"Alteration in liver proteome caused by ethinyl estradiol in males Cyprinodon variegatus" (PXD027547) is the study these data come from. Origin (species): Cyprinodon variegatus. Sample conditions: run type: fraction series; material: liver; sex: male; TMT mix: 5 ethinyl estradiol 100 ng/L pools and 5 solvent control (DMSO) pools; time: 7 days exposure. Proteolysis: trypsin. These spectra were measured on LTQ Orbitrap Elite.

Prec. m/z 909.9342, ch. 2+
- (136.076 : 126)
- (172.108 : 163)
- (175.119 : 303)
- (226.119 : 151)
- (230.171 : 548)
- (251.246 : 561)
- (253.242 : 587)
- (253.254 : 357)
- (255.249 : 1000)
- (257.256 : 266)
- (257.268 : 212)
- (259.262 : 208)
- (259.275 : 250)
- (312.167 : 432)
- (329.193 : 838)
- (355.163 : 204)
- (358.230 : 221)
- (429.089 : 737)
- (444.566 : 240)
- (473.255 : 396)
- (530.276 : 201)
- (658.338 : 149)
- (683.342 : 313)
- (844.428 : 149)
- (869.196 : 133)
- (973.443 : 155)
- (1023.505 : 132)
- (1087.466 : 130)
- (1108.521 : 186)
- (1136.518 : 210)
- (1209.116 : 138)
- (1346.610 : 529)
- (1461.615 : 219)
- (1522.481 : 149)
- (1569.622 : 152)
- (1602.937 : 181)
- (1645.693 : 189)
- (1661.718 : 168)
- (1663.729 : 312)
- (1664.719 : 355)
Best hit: (tmt)-QDGQGGGSGYPGAEPGR
Reliability: near certain, 99%
PTMs: a TMT 6/10/11-plex tag on the N-terminus; Molecular formula: C72[13C]4H116N23[15N]O28; Calculated monoisotopic mass: 1817.8495 Da; Mass error: +2.4 ppm; Matched intensity: 44%; Cleavages seen: 8 of 16; Protein match: EWS RNA-binding protein 1b (A0A3Q2D020); Species: Cyprinodon variegatus; Measured neutral mass: 1817.854 Da
Labelled peaks:
- y3, 329.193
- whole tag, 230.171
- y15, 1346.610
- y3-NH3, 312.167
- b2, 473.255
- y7, 683.342
- y1, 175.119
- b1, 358.230
- y16, 1461.615
- b10, 1136.518
- internal PGAE, 355.163
- b3, 530.276
- a10, 1108.521
- b9, 973.443
- internal PGA, 226.119
- b4, 658.338
- y12-NH3, 1087.466
- imm. Y, 136.076